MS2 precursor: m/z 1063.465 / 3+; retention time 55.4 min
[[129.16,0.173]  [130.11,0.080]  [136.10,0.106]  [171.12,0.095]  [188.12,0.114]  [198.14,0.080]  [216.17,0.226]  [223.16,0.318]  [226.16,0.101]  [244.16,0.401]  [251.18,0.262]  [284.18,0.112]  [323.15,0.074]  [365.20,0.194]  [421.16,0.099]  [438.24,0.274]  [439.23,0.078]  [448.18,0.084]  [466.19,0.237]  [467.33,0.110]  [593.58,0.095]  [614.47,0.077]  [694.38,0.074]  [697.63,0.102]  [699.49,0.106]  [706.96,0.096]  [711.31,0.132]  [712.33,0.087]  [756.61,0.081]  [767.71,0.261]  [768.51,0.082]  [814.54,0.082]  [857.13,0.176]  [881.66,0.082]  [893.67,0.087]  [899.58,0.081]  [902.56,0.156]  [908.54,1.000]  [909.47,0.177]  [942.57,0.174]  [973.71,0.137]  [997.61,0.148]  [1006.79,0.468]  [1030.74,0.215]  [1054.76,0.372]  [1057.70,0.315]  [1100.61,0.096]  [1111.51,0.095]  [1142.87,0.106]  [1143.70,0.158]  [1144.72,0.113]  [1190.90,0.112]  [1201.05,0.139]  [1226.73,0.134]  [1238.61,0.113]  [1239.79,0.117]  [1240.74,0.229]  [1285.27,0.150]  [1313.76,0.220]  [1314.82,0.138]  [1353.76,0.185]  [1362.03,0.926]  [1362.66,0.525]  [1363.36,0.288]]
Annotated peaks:
- 129.16: y1-H2O
- 136.10: immonium Y
- 223.16: a2
- 226.16: y2-H2O
- 244.16: y2
- 251.18: b2
- 365.20: b3
- 438.24: a4
- 448.18: b4-H2O
- 466.19: b4
- 699.49: y6
- 814.54: y7
- 857.13: y22^3+
- 908.54: y24^3+
- 997.61: y17-H2O^2+
- 1006.79: y17^2+
- 1238.61: y10
- 1353.76: y11
- 1362.03: y24^2+
Interpretation: SYNTPGPADSWPTSDEEDYNFDNKNVPK selected as M+1
Chance of being right: 0.35
Not ruled out: SYNTPGPADSWPTSDEEDYN(+0.98)FDNKNVPK (prob. 0.15)
The extra dalton could be deamidation or an isotope peak.
Precursor neutral mass: 3187.373 Da (M+1 peak)

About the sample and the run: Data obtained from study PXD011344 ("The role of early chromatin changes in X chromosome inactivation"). The sample is from Mus musculus. Nuclear extracts, anti-FLAG M2 magnetic bead IP, on-bead trypsin/LysC digestion, C18 StageTip desalting; nano-LC on 50 cm C18 column, 100 min gradient, Orbitrap Fusion with HCD fragmentation and ion trap MS2; label-free quantification. Sample conditions: strain: TX1072 female embryonic stem cell line or derived clone; material: embryonic stem cell nuclear extract; extract: anti-FLAG immunoprecipitation, on-bead digest. Digestion was done with trypsin. Measured on Orbitrap Fusion (HCD). Fragment masses are of low resolution, good to about 0.5 m/z.